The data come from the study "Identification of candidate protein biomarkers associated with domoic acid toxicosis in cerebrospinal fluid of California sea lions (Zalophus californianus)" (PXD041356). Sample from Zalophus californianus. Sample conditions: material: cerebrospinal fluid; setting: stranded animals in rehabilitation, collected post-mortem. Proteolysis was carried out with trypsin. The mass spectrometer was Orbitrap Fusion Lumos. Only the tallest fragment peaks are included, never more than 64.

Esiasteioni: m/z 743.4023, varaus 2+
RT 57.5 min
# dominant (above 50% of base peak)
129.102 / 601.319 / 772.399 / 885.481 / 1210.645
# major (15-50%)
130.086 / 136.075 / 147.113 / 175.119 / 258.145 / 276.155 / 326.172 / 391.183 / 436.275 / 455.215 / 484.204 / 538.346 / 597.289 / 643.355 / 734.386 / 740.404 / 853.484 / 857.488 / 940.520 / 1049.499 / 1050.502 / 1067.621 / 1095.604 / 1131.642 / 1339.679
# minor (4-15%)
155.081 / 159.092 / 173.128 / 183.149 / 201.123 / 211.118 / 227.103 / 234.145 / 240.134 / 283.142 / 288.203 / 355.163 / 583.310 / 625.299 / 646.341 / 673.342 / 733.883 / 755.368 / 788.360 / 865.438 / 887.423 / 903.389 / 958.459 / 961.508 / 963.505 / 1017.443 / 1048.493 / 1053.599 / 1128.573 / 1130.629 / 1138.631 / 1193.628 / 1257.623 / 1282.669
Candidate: RFPLEEIPLDEK [99%]
PTMs: none; Chemical formula: C68H108N16O21; Calculated monoisotopic mass: 1484.7875 Da; Precursor mass error: +1.7 ppm; Share of listed intensity explained: 49%; Backbone bonds with an ion: 6 of 11; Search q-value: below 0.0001; Protein match: 1-acyl-sn-glycerol-3-phosphate acyltransferase gamma isoform X1 (AGPAT3, A0A6J2C5X1); Position in protein: 257-268; Taxon: Zalophus californianus; Order not fixed by the main ion series: R1-E5, P8-L9
Fragment assignments: y1-H2O+ (129.102) | y1-NH3+ (130.086) | y1+ (147.113) | y2-H2O+ (258.145) | y2+ (276.155) | int(PLD) (326.172) | y3+ (391.183) | int(PLDE) (455.215) | y5-H2O+ (583.310) | y5+ (601.319) | b5+ (643.355) | b6-NH3+ (755.368) | b6+ (772.399) | a7+ (857.488) | b7+ (885.481) | b10-NH3+ (1193.628) | b10+ (1210.645) | b11+ (1339.679)